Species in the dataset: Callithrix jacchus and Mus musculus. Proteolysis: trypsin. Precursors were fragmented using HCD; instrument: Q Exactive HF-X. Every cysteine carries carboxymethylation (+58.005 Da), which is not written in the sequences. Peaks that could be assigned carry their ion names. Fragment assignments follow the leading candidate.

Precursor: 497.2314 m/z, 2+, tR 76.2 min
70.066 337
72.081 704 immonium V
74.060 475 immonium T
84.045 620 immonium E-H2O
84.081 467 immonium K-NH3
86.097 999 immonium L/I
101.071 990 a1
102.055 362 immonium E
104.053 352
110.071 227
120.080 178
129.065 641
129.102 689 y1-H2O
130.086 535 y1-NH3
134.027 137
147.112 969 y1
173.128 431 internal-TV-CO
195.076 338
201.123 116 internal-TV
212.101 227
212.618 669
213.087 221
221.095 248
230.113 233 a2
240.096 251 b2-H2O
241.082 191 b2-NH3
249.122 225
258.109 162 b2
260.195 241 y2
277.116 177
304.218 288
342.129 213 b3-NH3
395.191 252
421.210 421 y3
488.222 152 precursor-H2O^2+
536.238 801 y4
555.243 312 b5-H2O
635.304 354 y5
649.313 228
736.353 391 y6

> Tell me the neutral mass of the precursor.
That works out to 992.448 Da: (m/z − 1.00728) × 2.

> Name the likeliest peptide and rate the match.
QETVDCLK
Est. probability: 99%
Close rivals: n/a

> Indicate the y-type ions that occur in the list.
y1, y2, y3, y4, y5 and y6.

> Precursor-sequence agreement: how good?
The computed m/z is 497.2315; the error is therefore -0.2 ppm.

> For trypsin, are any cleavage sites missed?
Count: 0.